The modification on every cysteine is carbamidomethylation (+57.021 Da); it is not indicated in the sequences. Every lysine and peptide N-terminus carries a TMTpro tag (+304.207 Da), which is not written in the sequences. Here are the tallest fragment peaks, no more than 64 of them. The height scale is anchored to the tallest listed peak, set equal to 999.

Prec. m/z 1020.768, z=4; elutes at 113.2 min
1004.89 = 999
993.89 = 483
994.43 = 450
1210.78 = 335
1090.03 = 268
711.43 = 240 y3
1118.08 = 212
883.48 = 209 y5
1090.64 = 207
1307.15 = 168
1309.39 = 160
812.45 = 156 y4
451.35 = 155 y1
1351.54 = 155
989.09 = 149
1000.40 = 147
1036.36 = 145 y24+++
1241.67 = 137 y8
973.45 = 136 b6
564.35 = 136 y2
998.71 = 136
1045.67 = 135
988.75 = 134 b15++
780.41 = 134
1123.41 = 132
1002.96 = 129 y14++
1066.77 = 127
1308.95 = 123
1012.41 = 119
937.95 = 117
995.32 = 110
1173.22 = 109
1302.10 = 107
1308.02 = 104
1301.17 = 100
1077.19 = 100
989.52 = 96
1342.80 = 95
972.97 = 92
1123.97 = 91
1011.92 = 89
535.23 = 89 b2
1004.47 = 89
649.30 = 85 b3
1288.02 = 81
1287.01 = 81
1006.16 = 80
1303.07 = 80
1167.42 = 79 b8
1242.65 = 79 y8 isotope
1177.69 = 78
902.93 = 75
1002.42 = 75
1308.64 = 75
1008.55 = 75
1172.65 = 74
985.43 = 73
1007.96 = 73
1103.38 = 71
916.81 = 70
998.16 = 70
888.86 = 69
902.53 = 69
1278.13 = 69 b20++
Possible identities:
  DDNPNLPPLVRPEVDVM[Oxidation]CTAFHDNEATFLK via the M+1 peak: 70%
  DDNPN[Deamidated]LPPLVRPEVDVM[Oxidation]CTAFHDNEATFLK: 5%
Observed mass: 4079.043 Da (M+1 peak)

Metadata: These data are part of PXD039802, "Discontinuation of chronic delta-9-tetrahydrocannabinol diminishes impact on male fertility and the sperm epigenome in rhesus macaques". Taxonomy: Macaca mulatta. Recorded for this sample: run type: fraction series; material: seminal fluid; mixed conditions: pre-THC, moderate THC, heavy THC and post-discontinuation samples plus pooled reference. The proteins were cleaved with trypsin. Instrument used: Orbitrap Fusion. Fragments were measured at unit resolution, so match them within 0.5 m/z.